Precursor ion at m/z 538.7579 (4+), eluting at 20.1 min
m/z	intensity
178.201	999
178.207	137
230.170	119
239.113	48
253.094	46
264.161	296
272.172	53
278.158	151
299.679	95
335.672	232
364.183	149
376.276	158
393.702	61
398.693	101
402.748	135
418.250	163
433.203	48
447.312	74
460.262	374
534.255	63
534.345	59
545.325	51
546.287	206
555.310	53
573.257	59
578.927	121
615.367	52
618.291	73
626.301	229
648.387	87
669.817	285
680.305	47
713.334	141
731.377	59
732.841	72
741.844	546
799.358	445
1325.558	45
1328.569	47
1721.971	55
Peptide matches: not identified

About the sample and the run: In terms of species, the sample is from Mus musculus. Sample details: run type: fraction series; material: liver; genotype: Hlcs floxed; time: 24 h fasted; tmt mix: eGFP-injected control and iCre-injected Hlcs liver knockout; fraction: 17. The protein sample was treated with trypsin for digestion. Instrument: Orbitrap Fusion Lumos; fragmentation: HCD.